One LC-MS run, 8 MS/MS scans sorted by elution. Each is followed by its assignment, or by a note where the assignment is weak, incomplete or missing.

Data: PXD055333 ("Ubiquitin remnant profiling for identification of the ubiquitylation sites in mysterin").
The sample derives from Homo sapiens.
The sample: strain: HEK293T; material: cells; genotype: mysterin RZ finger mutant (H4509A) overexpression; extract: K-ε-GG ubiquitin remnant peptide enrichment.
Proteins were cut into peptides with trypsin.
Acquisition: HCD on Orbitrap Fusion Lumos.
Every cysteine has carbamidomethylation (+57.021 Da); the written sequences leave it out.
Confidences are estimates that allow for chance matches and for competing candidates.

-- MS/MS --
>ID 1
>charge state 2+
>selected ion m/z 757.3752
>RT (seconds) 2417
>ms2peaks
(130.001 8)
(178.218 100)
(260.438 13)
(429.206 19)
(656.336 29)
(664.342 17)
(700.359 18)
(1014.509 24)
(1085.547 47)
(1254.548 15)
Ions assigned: 656.336 y6; 1014.509 y9 +CVV; 1085.547 y10 +A; 664.342 y11²⁺ +K(gg); 429.206 b3 +DAK(gg); 1254.548 b11
Possible peptides:
#1 DAK(gg)ACVVHGSDLK [90%]

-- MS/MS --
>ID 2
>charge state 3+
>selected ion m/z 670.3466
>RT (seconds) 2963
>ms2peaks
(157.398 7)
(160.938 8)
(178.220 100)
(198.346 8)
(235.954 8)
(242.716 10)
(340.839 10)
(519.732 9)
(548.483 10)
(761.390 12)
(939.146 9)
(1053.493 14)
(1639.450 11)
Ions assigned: 761.390 y6; 1053.493 y8 +YE
Possible peptides:
#1 K(gg)GWLTKQYEDGQWKK [30%]
#2 KGWLTK(gg)QYEDGQWKK [30%]
#3 anything else [40%]
Too few site-determining ions to place the modification firmly.

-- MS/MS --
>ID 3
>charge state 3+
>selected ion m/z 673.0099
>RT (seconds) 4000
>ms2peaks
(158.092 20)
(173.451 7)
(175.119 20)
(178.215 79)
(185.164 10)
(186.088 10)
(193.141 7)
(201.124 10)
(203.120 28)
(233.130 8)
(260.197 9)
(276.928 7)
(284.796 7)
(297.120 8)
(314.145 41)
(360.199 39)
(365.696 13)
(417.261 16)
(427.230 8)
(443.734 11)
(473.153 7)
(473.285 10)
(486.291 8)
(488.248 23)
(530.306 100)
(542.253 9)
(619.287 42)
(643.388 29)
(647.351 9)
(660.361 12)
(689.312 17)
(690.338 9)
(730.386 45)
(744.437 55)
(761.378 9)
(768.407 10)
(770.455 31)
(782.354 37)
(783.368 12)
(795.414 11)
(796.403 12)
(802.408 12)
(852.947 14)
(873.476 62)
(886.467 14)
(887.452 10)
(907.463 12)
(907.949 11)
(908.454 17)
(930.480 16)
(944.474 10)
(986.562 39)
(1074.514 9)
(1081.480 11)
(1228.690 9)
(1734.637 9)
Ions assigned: 175.119 y1 +R; 360.199 y3 +GQ; 473.285 y4 +I; 530.306 y5 +G; 643.388 y6 +L; 744.437 y7 +T; 873.476 y8 +E; 986.562 y9 +L; 1228.690 y10 +K(gg); 186.088 b2 +NA; 314.145 b3 +Q; 427.230 b4 +L; 542.253 b5 +D; 907.463 y15-H2O²⁺; 907.949 y15-NH3²⁺; 297.120 b3-NH3; 158.092 a2; 908.454 y15-NH3²⁺ 13C
Possible peptides:
#1 NAQLDCSK(gg)LETLGIGQR [99%]

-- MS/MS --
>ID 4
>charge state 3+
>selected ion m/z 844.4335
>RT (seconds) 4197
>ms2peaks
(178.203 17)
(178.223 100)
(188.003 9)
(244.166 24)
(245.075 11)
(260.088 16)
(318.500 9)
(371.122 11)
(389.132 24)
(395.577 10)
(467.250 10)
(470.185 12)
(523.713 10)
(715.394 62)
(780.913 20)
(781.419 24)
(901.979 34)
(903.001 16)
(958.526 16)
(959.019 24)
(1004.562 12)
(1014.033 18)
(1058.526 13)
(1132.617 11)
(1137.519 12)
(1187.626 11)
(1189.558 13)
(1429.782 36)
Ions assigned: 244.166 y2 +PK; 1429.782 y12; 715.394 y12²⁺; 780.913 y13²⁺ +M; 901.979 y15²⁺ +LE; 958.526 y16²⁺ +I; 260.088 b3 +GSD; 389.132 b4 +E; 1014.033 y17-NH3²⁺; 371.122 b4-H2O; 470.185 b5-H2O; 245.075 internal DE; 781.419 y13²⁺ 13C
Possible peptides:
#1 GSDEVQILEMPSK(gg)TSVCALKPK [45%]
#2 GSDEVQILEMPSKTSVCALK(gg)PK [45%]
Too few site-determining ions to place the modification firmly.

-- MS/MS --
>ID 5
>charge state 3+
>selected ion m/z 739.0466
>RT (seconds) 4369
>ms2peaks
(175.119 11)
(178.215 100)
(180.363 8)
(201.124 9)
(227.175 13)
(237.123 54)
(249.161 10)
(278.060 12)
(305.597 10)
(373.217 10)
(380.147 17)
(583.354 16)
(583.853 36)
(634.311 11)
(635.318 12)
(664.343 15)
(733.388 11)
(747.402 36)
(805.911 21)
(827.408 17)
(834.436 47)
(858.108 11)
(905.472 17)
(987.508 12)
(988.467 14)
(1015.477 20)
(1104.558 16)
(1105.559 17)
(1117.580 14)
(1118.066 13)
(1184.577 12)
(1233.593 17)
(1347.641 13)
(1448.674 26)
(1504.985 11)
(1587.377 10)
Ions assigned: 175.119 y1 +R; 634.311 y6; 747.402 y7 +L; 1104.558 y10 +DEI; 905.472 y16²⁺; 1105.559 y10 13C
Possible peptides:
#1 K(gg)YSIFTEKDEILSDVASR [80%]
#2 KYSIFTEK(gg)DEILSDVASR [10%]
Too few site-determining ions to place the modification firmly.

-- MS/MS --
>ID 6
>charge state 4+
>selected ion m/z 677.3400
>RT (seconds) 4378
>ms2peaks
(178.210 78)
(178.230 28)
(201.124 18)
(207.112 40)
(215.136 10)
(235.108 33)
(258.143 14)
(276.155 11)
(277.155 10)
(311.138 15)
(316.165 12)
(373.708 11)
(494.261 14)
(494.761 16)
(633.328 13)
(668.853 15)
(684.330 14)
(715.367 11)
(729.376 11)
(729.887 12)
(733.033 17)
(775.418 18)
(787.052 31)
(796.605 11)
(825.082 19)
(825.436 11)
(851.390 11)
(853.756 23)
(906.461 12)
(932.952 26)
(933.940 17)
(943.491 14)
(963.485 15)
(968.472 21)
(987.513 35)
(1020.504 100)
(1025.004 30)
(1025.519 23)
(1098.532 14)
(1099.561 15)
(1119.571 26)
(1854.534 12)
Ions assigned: 276.155 y2 +EK; 633.328 y4 +K(gg)D; 987.513 y7 +PKE; 494.261 y7²⁺; 729.376 y11²⁺; 932.952 y14²⁺ +YED; 968.472 y15²⁺ +A; 1025.004 y16²⁺ +L; 1098.532 y17²⁺ +F; 787.052 y18³⁺ +Y; 853.756 y20³⁺ +SL; 235.108 b2 +FS; 258.143 y2-H2O; 207.112 a2; 494.761 y7²⁺ 13C
Possible peptides:
#1 FSLYFLAYEDKNDIPKEK(gg)DEK [70%]
#2 FSLYFLAYEDKNDIPK(gg)EKDEK [25%]
Too few site-determining ions to place the modification firmly.

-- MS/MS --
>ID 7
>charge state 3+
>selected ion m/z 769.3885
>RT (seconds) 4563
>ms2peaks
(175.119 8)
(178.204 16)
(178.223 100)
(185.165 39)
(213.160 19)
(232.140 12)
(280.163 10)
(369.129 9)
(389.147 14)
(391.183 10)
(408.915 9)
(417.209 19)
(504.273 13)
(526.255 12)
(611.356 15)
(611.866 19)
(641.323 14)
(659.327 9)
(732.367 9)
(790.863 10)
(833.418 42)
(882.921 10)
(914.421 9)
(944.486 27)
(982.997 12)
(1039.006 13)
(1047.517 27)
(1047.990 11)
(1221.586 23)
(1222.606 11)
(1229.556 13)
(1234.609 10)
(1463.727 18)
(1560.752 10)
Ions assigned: 391.183 y3 +EDK; 504.273 y4 +I; 641.323 y5 +H; 944.486 y8 +GFV; 1221.586 y10 +NY; 1463.727 y11 +K(gg); 732.367 y11²⁺; 982.997 y15²⁺; 1047.517 y16²⁺ +E; 213.160 b2 +VL; 833.418 b13²⁺; 1039.006 y16-NH3²⁺; 185.165 a2; 389.147 internal CDI
Possible peptides:
#1 VLECDIIK(gg)NYGFVHIEDK [90%]

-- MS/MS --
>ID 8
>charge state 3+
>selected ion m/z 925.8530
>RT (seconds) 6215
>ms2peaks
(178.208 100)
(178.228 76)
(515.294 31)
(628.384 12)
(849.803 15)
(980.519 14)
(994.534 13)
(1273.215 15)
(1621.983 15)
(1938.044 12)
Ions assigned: 515.294 y5; 628.384 y6 +I; 1621.983 y14; 1273.215 y23²⁺
Possible peptides:
#1 MVPGINDSNILPLVLK(gg)ESLIPSVGR [60%]
#2 anything else [40%]